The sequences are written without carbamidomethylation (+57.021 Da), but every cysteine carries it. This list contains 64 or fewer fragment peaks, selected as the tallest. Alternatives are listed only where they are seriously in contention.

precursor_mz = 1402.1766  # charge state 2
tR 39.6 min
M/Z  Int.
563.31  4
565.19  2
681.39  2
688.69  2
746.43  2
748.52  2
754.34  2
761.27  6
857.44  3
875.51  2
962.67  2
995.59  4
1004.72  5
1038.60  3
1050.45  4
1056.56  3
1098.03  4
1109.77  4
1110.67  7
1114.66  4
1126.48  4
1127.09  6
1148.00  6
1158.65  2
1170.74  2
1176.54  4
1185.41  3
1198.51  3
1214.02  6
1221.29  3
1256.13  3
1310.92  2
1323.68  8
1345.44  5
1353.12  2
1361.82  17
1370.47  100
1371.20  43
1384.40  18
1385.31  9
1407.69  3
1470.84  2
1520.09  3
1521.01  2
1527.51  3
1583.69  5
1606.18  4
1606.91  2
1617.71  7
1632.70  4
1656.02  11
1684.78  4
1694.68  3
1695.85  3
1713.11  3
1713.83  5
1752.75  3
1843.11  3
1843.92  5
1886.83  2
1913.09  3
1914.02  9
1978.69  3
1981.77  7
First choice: LNFNSEGEAEELM[+15.9949]VDNWRPAQPLK
Match probability: 90%
Modifications: oxidation on M13; Molecular formula: C122H187N33O41S; Calculated mass: 2802.3283 Da; Error: +3.7 ppm; Cleavages seen: 7 of 23; Stretches of unproven order: L1-S5, E6-E8, A9-E11, V14-D15, W17-K24
Interpreted peaks: 995.59 (y8), 1109.77 (y9), 1114.66 (y19++), 1323.68 (y11), 1470.84 (y12), 1583.69 (y13), 1694.68 (b15), 1913.09 (y16)

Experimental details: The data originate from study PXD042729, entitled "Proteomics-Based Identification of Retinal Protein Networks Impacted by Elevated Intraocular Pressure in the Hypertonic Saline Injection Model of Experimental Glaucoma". The sample derives from Rattus norvegicus. Sample details: strain: Brown Norway; material: retina. The protease here was trypsin. MS/MS acquired on LTQ Orbitrap Velos. Fragments were measured at unit resolution, so match them within 0.5 m/z.